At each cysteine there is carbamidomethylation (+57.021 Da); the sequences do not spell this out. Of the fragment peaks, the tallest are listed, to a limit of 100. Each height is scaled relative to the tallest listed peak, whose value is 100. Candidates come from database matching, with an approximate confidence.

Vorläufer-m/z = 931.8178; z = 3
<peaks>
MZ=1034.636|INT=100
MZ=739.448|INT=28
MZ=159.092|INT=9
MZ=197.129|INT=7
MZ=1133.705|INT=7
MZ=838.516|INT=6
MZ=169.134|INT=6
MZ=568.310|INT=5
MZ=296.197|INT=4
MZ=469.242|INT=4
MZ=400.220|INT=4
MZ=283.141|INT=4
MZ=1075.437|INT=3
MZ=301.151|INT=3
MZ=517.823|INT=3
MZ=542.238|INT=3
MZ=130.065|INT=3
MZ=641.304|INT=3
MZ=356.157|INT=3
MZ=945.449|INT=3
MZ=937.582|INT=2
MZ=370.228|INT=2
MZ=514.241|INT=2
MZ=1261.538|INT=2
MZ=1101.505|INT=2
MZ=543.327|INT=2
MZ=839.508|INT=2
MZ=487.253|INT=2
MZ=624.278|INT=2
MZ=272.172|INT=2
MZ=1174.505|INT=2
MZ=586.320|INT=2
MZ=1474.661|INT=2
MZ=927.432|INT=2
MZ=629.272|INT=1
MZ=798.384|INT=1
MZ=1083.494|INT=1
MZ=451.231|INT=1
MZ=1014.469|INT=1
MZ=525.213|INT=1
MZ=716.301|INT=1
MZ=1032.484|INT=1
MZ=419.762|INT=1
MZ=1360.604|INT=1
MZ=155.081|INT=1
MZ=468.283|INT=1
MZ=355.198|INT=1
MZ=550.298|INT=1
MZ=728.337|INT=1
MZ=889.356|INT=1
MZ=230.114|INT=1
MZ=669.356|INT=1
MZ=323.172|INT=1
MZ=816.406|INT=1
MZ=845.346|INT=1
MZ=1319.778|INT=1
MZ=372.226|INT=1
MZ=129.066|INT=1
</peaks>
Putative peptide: ATQVSVTEESSPSGNWVPVVPVSALPR [99%]
Elemental formula: C123H197N33O41; Calculated mass: 2792.4345 Da; Explained intensity: 88%; Backbone bonds with an ion: 15 of 26; Protein's organism: Pisum sativum; Residues the ladder does not order: A1-Q3, T7-E8, S11-N15, P21-V22, S23-L25, P26-R27
Peak labels:
155.081 b2-H2O
159.092 immonium W
169.134 int VP-CO
197.129 int VP
230.114 int TQ
272.172 y2
283.141 b3-H2O
296.197 int VPV
301.151 b3
355.198 int PVSA
356.157 int PSGN
370.228 y7++
372.226 a4
400.220 b4
419.762 y8++
468.283 int PVSAL
469.242 b5-H2O
487.253 b5
517.823 y10++
542.238 int PSGNW
543.327 y5
568.310 b6-H2O
586.320 b6
641.304 int PSGNWV
669.356 b7-H2O
739.448 y7
816.406 b8
838.516 y8
927.432 b9-H2O
937.582 y9
945.449 b9
1014.469 b10-H2O
1032.484 b10
1034.636 y10
1101.505 b11-H2O
1133.705 y11
1319.778 y12
1474.661 b15

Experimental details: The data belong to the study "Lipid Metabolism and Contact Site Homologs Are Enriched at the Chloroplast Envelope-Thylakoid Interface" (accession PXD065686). Organism of origin: Lathyrus oleraceus. Sample conditions: material: chloroplast membrane fraction; extract: sucrose gradient membrane fraction, in-gel tryptic digest. Digestion protease: trypsin. Which instrument? Orbitrap Eclipse.